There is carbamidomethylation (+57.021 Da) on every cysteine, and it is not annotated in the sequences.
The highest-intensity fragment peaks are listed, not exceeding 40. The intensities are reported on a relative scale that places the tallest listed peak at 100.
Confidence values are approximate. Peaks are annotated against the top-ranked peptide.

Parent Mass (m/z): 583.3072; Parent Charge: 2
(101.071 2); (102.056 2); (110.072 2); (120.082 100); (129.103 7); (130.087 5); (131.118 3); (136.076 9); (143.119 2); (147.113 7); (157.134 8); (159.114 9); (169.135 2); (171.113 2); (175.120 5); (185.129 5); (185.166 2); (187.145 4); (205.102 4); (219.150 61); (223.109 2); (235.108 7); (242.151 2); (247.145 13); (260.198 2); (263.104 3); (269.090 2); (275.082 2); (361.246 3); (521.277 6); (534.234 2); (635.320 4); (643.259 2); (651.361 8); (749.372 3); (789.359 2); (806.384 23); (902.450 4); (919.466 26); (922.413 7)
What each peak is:
147.113  y_1 +K
260.198  y_2 +L
361.246  y_3 +T
521.277  y_4 +C
635.320  y_5 +N
806.384  y_7 +GN
919.466  y_8 +L
247.145  b_2 +FV
129.103  y_1-H2O
130.087  y_1-NH3
789.359  y_7-NH3
902.450  y_8-NH3
219.150  a_2
143.119  LG-CO internal
171.113  LG internal
275.082  NC internal
120.082  imm. F
Top hit: FVLGNNCTLK
Posterior probability: 99%
Molecular formula: C51H84N14O15S
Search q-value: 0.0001
Measured neutral mass: 1164.600 Da
Residues the ladder does not order: F1-V2, G4-N5

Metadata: Experimental condition: organism: Treponema sp. T19; material: cell pellet. Peptides were produced with trypsin as the protease. The instrument used was Q Exactive.